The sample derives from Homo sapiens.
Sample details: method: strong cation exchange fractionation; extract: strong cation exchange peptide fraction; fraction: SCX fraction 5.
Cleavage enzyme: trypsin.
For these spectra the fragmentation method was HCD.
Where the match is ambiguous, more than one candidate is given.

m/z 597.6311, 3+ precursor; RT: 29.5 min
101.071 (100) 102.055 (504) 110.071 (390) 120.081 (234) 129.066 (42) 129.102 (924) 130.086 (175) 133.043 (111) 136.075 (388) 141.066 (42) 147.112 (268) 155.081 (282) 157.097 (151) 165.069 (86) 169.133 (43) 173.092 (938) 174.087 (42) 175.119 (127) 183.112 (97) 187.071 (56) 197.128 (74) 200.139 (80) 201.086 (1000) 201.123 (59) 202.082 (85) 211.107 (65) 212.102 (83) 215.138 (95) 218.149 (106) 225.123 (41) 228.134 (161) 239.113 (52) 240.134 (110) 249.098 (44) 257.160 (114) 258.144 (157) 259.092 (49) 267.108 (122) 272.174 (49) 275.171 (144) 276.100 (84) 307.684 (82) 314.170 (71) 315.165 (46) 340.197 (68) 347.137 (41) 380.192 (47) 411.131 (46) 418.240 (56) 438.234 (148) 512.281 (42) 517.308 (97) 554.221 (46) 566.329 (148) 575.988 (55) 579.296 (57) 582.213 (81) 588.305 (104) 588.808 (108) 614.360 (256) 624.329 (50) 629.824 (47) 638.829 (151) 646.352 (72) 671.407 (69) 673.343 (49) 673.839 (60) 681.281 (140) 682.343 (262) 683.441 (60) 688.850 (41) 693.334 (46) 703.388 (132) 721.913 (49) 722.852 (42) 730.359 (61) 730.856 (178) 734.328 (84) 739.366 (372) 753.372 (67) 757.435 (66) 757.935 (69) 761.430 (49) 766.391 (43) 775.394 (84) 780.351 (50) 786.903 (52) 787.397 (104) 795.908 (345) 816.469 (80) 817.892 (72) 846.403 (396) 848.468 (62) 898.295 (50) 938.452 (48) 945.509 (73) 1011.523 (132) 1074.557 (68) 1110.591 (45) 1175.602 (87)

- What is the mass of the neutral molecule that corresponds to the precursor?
  Take the m/z, subtract 1.00728, multiply what remains by 3, and you get 1789.871 Da.

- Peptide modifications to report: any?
  Modifications to report: none.

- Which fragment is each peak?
  101.071 imm(Q), 102.055 imm(E), 110.071 imm(H), 129.102 y1-H2O, 130.086 y1-NH3, 136.075 imm(Y), 147.112 y1, 173.092 a2, 174.087 int NS-CO, 200.139 int LN-CO, 201.086 b2, 202.082 int NS, 211.107 y3-NH3^2, 228.134 int LN, 257.160 y2-H2O, 258.144 y2-NH3, 259.092 int EE, 275.171 y2, 314.170 b3, 315.165 int LNS, 380.192 int ELH, 438.234 y3, 566.329 y4, 579.296 y9-H2O^2, 588.305 y9^2, 588.808 y9^2 iso1, 629.824 y10-H2O^2, 638.829 y10^2, 673.343 y11-H2O^2, 673.839 y11-H2O^2 iso1, 682.343 y11^2, 703.388 y5, 730.359 y12-H2O^2, 730.856 y12-NH3^2, 739.366 y12^2, 786.903 y13-H2O^2, 787.397 y13-NH3^2, 795.908 y13^2, 816.469 y6, 945.509 y7, 1074.557 y8, 1175.602 y9

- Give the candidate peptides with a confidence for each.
  * AELNSTTEELHKYQK [90%]

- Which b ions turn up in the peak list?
  b2 and b3.

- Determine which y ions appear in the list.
  y1, y2, y3, y4, y5, y6, y7, y8, y9, y10, y11, y12 and y13.